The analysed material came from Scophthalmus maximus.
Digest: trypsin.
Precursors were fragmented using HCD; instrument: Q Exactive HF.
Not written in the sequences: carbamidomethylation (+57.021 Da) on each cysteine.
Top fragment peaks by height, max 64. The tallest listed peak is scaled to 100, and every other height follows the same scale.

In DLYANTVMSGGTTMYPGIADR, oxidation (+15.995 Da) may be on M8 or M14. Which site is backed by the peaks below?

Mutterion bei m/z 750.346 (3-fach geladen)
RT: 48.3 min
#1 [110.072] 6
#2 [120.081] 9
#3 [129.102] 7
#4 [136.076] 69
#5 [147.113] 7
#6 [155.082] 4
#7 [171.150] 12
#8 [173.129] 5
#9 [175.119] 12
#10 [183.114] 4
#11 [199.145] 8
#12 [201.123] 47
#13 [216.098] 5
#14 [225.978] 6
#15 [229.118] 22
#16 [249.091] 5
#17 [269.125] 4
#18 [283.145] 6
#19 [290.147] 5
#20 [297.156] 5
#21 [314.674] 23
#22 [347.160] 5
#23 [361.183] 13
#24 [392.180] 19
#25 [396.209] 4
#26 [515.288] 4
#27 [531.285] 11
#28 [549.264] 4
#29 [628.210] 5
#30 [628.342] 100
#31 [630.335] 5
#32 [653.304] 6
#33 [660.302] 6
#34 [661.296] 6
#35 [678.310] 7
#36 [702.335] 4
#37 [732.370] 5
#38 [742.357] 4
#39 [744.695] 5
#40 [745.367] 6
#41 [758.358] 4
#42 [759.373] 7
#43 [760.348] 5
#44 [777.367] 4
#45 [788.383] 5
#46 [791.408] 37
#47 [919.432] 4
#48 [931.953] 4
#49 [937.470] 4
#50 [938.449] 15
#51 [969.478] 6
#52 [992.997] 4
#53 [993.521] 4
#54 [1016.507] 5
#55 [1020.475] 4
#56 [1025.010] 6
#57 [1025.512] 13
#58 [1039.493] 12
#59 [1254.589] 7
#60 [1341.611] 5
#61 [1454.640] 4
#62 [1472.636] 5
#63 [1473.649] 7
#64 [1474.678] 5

DLYANTVMSGGTTM[+15.9949]YPGIADR, modified at M14. Agreement with y8 at 938.449, y9 at 1039.493 and y12 at 1254.589 is found for M14 but not for M8.

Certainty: 99%
Peak identities:
mz,ion
136.076,Imm-Y
155.082,internal PG
175.119,y1
201.123,a2
216.098,internal NT
229.118,b2
249.091,internal TM[+15.9949]
290.147,y2
314.674,y6++
361.183,y3
392.180,b3
396.209,y7++
531.285,y5
628.342,y6
660.302,b6-H2O
661.296,b6-NH3
678.310,b6
759.373,b7-H2O
760.348,b7-NH3
777.367,b7
791.408,y7
938.449,y8
1039.493,y9
1254.589,y12
1341.611,y13
1454.640,y14-H2O
1472.636,y14
1473.649,y14 isotope